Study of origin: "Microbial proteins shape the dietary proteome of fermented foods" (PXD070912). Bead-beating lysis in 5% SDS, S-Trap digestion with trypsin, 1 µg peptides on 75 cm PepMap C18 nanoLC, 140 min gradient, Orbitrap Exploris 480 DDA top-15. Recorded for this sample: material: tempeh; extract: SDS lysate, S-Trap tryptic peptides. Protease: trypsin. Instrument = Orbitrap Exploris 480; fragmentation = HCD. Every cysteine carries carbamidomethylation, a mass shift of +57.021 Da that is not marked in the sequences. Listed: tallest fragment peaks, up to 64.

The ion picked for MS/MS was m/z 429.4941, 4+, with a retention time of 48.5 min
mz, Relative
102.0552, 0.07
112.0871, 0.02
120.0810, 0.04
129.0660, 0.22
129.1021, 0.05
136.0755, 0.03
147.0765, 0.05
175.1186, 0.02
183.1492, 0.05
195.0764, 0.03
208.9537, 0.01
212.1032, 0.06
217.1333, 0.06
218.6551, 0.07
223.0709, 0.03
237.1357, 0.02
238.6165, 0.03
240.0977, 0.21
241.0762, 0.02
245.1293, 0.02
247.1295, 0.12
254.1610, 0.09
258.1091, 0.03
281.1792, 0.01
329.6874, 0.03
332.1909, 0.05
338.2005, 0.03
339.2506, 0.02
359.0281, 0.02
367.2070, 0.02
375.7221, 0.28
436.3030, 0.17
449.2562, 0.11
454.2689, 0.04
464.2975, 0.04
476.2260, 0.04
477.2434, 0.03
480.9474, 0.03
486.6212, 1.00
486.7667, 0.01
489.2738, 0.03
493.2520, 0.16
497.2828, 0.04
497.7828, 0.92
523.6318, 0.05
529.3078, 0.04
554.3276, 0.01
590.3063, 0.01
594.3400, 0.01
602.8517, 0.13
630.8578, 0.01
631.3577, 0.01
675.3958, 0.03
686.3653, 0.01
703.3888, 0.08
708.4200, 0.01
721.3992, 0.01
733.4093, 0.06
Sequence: EQPRPIPFPRPQPR (0.99)
PTMs: none
Precursor error: +2.7 ppm
Share of listed intensity explained: 76%
Bonds covered: 10 of 13
Measured neutral mass: 1713.947 Da
Peptide ends: one end was not made by the enzyme
Annotation: 486.6212 (y12^3), 497.7828 (y8^2), 375.7221 (y6^2), 240.0977 (b2-H2O), 493.2520 (b4-H2O), 602.8517 (y10^2), 247.1295 (b4-H2O^2), 449.2562 (y7^2), 254.1610 (y2-H2O), 703.3888 (b6-H2O), 102.0552 (a1), 217.1333 (internal PF-CO), 733.4093 (y6-NH3), 332.1909 (y8^3), 529.3078 (y13^3), 497.2828 (y4), 454.2689 (y11^3), 464.2975 (internal PRPI), 120.0810 (immonium F), 258.1091 (b2), 489.2738 (y8-NH3^2), 175.1186 (y1), 112.0871 (immonium R-NH3), 245.1293 (internal PF), 367.2070 (y6-NH3^2), 721.3992 (b6), 554.3276 (y9^2), 708.4200 (internal PRPIPF), 590.3063 (b5-H2O), 594.3400 (y10-NH3^2)